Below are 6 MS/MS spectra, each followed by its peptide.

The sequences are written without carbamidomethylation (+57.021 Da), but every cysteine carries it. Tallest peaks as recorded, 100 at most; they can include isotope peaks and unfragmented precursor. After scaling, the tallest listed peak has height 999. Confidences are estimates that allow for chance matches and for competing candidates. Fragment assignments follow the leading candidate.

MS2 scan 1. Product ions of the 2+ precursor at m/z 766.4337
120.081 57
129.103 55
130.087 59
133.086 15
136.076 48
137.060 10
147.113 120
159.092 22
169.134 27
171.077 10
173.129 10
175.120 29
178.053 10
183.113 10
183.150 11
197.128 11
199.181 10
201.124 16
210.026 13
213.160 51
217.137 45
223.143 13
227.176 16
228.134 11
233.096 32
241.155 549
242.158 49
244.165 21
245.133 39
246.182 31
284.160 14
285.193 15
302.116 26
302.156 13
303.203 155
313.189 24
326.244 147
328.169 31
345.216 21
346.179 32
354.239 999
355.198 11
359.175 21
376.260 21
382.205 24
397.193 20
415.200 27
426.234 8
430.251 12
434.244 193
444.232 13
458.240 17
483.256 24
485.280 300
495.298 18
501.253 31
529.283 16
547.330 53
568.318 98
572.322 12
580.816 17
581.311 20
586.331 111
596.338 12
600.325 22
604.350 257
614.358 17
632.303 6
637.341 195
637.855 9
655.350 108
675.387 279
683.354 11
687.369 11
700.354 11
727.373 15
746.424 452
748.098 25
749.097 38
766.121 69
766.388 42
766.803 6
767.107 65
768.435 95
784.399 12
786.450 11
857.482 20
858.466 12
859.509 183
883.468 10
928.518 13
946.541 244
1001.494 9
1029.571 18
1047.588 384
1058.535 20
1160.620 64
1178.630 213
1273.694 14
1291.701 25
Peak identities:
| m/z | ion |
|---|---|
| 147.113 | y1 |
| 246.182 | y2 |
| 303.203 | y3 |
| 434.244 | y4 |
| 547.330 | y5 |
| 604.350 | y6 |
| 675.387 | y7 |
| 746.424 | y8 |
| 859.509 | y9 |
| 946.541 | y10 |
| 1047.588 | y11 |
| 1178.630 | y12 |
| 241.155 | b2 |
| 354.239 | b3 |
| 485.280 | b4 |
| 586.331 | b5 |
| 786.450 | b7 |
| 857.482 | b8 |
| 928.518 | b9 |
| 129.103 | y1-H2O |
| 130.087 | y1-NH3 |
| 285.193 | y3-H2O |
| 1029.571 | y11-H2O |
| 1160.620 | y12-H2O |
| 580.816 | y12-H2O²⁺ |
| 581.311 | y12-NH3²⁺ |
| 1273.694 | y13-H2O |
| 223.143 | b2-H2O |
| 568.318 | b5-H2O |
| 655.350 | b6-H2O |
| 768.435 | b7-H2O |
| 213.160 | a2 |
| 326.244 | a3 |
| 173.129 | SI-CO internal |
| 183.113 | SI-H2O internal |
| 199.181 | IL-CO internal |
| 201.124 | SI internal |
| 217.137 | LM-CO internal |
| 227.176 | IL internal |
| 233.096 | MT internal |
| 245.133 | LM internal |
| 302.156 | GLM internal |
| 313.189 | IAAG internal |
| 328.169 | LMT-H2O internal |
| 346.179 | LMT internal |
| 359.175 | GLMG internal |
| 242.158 | b2 iso1 |
Candidates, best first:
  (+27.99)-VILMTSIAAGLMGVK | 85%
Calculated mass: 1530.8514 Da
Precursor mass error: +1.0 ppm
Backbone bonds with an ion: 13 of 14
Species: Sordaria macrospora

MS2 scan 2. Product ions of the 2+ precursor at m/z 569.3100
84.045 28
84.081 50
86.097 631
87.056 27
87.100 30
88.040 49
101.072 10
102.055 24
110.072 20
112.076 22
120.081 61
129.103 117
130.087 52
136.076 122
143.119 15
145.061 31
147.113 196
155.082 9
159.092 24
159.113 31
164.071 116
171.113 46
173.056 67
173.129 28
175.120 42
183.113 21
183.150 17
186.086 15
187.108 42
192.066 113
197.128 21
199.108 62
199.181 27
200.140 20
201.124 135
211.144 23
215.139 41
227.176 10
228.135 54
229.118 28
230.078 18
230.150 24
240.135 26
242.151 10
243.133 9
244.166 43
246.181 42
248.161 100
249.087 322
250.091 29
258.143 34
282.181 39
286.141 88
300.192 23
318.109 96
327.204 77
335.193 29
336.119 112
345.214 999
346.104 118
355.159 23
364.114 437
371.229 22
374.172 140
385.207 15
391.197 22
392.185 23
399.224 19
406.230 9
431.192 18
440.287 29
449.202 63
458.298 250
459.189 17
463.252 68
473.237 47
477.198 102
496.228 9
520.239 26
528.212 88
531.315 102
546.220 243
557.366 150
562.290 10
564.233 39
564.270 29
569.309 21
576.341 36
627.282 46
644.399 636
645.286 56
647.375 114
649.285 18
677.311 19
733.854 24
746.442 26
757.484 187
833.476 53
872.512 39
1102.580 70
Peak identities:
| m/z | ion |
|---|---|
| 147.113 | y1 |
| 248.161 | y2 |
| 335.193 | y3 |
| 406.230 | y4 |
| 463.252 | y5 |
| 576.341 | y6 |
| 647.375 | y7 |
| 746.442 | y8 |
| 833.476 | y9 |
| 192.066 | b1 |
| 392.185 | b3 |
| 562.290 | b5 |
| 129.103 | y1-H2O |
| 130.087 | y1-NH3 |
| 230.150 | y2-H2O |
| 374.172 | b3-H2O |
| 473.237 | b4-H2O |
| 164.071 | a1 |
| 569.309 | precursor²⁺ |
| 240.135 | SVA-H2O internal |
| 242.151 | AIG internal |
| 258.143 | SVA internal |
| 282.181 | LSV-H2O internal |
| 300.192 | LSV internal |
| 371.229 | LSVA internal |
| 84.081 | imm(K-NH3) |
| 86.097 | imm(L/I) |
| 136.076 | imm(Y) |
| 87.100 | imm(L/I) iso1 |
Candidates, best first:
  (+27.99)-YLSVAIGASTK | 90%
Calculated mass: 1136.6077 Da
Precursor mass error: -2.0 ppm
Backbone bonds with an ion: 10 of 10
Species: Sordaria macrospora

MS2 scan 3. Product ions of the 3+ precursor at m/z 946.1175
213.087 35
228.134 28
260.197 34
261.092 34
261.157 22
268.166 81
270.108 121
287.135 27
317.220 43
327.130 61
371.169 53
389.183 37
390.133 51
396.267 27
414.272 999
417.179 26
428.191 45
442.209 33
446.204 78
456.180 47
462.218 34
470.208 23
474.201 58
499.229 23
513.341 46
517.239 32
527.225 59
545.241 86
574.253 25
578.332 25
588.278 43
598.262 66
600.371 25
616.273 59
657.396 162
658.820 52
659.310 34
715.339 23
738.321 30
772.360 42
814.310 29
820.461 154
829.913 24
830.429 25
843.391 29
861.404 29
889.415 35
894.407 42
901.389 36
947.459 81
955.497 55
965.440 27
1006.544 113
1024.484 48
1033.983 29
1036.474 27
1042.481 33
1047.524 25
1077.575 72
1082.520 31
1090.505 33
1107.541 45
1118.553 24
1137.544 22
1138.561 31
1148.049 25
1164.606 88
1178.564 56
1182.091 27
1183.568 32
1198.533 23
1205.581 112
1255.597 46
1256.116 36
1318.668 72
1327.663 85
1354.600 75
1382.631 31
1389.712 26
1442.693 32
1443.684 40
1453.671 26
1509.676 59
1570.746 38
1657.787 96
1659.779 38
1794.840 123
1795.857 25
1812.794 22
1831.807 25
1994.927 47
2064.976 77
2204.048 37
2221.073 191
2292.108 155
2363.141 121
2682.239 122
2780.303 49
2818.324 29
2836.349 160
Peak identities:
| m/z | ion |
|---|---|
| 260.197 | y2 |
| 317.220 | y3 |
| 414.272 | y4 |
| 513.341 | y5 |
| 600.371 | y6 |
| 657.396 | y7 |
| 820.461 | y8 |
| 1006.544 | y9 |
| 1077.575 | y10 |
| 1164.606 | y11 |
| 1327.663 | y12 |
| 1442.693 | y13 |
| 1570.746 | y14 |
| 1657.787 | y15 |
| 1794.840 | y16 |
| 2064.976 | y19 |
| 1082.520 | y20²⁺ |
| 2221.073 | y21 |
| 2292.108 | y22 |
| 2363.141 | y23 |
| 1182.091 | y23²⁺ |
| 1255.597 | y24²⁺ |
| 2682.239 | y26 |
| 270.108 | b3 |
| 327.130 | b4 |
| 474.201 | b5 |
| 545.241 | b6 |
| 616.273 | b7 |
| 772.360 | b9 |
| 843.391 | b10 |
| 1042.481 | b12 |
| 1509.676 | b16 |
| 889.415 | y16-NH3²⁺ |
| 2204.048 | y21-NH3 |
| 1137.544 | y22-H2O²⁺ |
| 456.180 | b5-H2O |
| 527.225 | b6-H2O |
| 598.262 | b7-H2O |
| 1024.484 | b12-H2O |
| 1812.794 | b19-H2O |
| 446.204 | a5 |
| 517.239 | a6 |
| 588.278 | a7 |
| 2836.349 | precursor |
| 213.087 | PN(+0.98) internal |
| 228.134 | AGV internal |
| 268.166 | PGL internal |
| 417.179 | PN(+0.98)GF internal |
| 1443.684 | y13 iso1 |
| 1795.857 | y16 iso1 |
Candidates, best first:
  GPN(+0.98)GFAAGVAAQHSQDYSAWYGSVPGLK | 95%
Calculated mass: 2835.3253 Da
Precursor mass error: +1.9 ppm
Backbone bonds with an ion: 24 of 27
Species: Sordaria macrospora

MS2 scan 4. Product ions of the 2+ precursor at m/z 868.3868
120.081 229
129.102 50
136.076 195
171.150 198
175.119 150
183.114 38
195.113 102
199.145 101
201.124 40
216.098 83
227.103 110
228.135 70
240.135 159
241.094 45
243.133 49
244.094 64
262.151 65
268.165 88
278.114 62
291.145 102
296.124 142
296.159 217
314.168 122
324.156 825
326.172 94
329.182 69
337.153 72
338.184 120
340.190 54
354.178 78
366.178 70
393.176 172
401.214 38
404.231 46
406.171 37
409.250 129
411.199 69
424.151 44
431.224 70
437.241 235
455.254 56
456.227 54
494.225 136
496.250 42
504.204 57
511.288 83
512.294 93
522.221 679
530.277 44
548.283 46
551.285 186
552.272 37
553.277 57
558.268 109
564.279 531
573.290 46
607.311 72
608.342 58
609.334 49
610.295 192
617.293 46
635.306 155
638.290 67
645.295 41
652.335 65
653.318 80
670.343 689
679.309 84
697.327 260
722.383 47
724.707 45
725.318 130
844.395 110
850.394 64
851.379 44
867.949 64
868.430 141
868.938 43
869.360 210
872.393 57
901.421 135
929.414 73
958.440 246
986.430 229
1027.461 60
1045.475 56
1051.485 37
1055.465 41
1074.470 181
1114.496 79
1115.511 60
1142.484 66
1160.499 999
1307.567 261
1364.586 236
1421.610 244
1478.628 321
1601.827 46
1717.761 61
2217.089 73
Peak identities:
| m/z | ion |
|---|---|
| 175.119 | y1 |
| 262.151 | y2 |
| 496.250 | y4 |
| 553.277 | y5 |
| 610.295 | y6 |
| 697.327 | y7 |
| 844.395 | y8 |
| 901.421 | y9 |
| 958.440 | y10 |
| 1045.475 | y11 |
| 1160.499 | y12 |
| 1307.567 | y13 |
| 1364.586 | y14 |
| 1421.610 | y15 |
| 1478.628 | y16 |
| 1027.461 | y11-H2O |
| 1142.484 | y12-H2O |
| 240.135 | b3-H2O |
| 354.178 | b5-H2O |
| 411.199 | b6-H2O |
| 558.268 | b7-H2O |
| 228.135 | LGG internal |
| 120.081 | imm(F) |
Candidates, best first:
  GSLGGGFS(+27.99)SGGFSGGSFSR | 85%
Calculated mass: 1734.7598 Da
Precursor mass error: -0.4 ppm
Backbone bonds with an ion: 15 of 18
Species: Homo sapiens

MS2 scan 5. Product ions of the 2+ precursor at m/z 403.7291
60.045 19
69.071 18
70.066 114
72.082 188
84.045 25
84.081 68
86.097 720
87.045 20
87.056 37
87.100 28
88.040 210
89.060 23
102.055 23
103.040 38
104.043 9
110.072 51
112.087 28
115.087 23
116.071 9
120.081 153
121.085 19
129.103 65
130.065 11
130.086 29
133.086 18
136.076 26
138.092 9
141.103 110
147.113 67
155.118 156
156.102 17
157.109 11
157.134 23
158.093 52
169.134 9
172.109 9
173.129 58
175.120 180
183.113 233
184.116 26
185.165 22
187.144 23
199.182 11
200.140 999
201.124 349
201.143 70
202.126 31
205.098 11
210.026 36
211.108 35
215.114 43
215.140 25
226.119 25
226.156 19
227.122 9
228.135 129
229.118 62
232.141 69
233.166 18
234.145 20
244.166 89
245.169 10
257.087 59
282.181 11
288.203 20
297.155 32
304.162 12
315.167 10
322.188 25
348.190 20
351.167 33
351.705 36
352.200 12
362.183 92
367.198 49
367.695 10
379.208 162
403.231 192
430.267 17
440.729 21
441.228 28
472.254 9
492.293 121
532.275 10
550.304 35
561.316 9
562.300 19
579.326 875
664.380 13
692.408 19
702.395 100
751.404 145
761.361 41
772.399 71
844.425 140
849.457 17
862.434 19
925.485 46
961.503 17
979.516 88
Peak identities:
| m/z | ion |
|---|---|
| 175.120 | y1 |
| 232.141 | y2 |
| 379.208 | y3 |
| 492.293 | y4 |
| 579.326 | y5 |
| 692.408 | y6 |
| 228.135 | b2 |
| 315.167 | b3 |
| 157.109 | y1-H2O |
| 158.093 | y1-NH3 |
| 215.114 | y2-NH3 |
| 362.183 | y3-NH3 |
| 561.316 | y5-H2O |
| 562.300 | y5-NH3 |
| 211.108 | b2-NH3 |
| 297.155 | b3-H2O |
| 87.056 | a1 |
| 200.140 | a2 |
| 173.129 | IS-CO internal |
| 183.113 | IS-H2O internal |
| 201.124 | IS internal |
| 205.098 | FG internal |
| 348.190 | SLF internal |
| 60.045 | imm(S) |
| 86.097 | imm(L/I) |
| 112.087 | imm(R-NH3) |
| 120.081 | imm(F) |
| 87.100 | imm(L/I) iso1 |
| 121.085 | imm(F) iso1 |
| 184.116 | IS-H2O internal iso1 |
| 201.143 | a2 iso1 |
| 202.126 | IS internal iso1 |
Candidates, best first:
  NISLFGR | 99%
Calculated mass: 805.4446 Da
Precursor mass error: -1.2 ppm
Backbone bonds with an ion: 6 of 6
Species: Sordaria macrospora
Specificity: one end was not made by the enzyme

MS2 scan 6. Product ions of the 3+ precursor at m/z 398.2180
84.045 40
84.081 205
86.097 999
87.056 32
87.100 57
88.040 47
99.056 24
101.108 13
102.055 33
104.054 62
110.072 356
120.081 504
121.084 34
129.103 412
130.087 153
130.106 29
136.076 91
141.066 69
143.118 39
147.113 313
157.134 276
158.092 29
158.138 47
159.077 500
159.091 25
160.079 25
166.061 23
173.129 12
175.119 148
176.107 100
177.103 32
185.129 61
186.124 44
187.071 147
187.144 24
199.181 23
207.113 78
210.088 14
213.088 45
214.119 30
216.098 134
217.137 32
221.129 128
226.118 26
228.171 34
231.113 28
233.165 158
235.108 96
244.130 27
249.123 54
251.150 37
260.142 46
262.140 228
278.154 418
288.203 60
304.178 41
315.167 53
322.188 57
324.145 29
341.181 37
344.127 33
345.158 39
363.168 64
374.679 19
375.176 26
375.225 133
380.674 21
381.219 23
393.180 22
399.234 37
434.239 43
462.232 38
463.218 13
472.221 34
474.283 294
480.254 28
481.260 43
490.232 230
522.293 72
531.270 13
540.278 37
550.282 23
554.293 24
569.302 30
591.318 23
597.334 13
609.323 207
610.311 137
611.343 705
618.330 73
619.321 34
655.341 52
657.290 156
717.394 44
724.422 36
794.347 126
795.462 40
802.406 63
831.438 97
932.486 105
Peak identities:
| m/z | ion |
|---|---|
| 147.113 | y1 |
| 278.154 | y2 |
| 393.180 | y3 |
| 490.232 | y4 |
| 618.330 | y5 |
| 717.394 | y6 |
| 831.438 | y7 |
| 932.486 | y8 |
| 540.278 | y9²⁺ |
| 129.103 | y1-H2O |
| 130.087 | y1-NH3 |
| 260.142 | y2-H2O |
| 472.221 | y4-H2O |
| 531.270 | y9-H2O²⁺ |
| 233.165 | a2 |
| 315.167 | TNV internal |
| 341.181 | KPD internal |
| 344.127 | PDM internal |
| 345.158 | FTN-H2O internal |
| 363.168 | FTN internal |
| 462.232 | FTNV internal |
| 84.081 | imm(K-NH3) |
| 86.097 | imm(L/I) |
| 87.056 | imm(N) |
| 88.040 | imm(D) |
| 101.108 | imm(K) |
| 104.054 | imm(M) |
| 120.081 | imm(F) |
| 87.100 | imm(L/I) iso1 |
| 121.084 | imm(F) iso1 |
| 130.106 | y1-H2O iso1 |
Candidates, best first:
  IFTNVKPDMK | 99%
Calculated mass: 1191.6322 Da
Precursor mass error: -0.0 ppm
Backbone bonds with an ion: 9 of 9
Species: Sordaria macrospora
Specificity: one end was not made by the enzyme

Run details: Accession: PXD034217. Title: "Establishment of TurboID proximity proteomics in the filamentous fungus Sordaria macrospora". The sample material stems from Sordaria macrospora. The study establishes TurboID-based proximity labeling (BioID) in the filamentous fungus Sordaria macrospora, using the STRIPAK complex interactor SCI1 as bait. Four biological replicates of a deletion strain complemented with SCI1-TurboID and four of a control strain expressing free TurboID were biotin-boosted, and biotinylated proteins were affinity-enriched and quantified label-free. Proteins were digested with trypsin. The measurements were made on Q Exactive HF. The software merged each recognised isotope cluster into one peak at charge 1.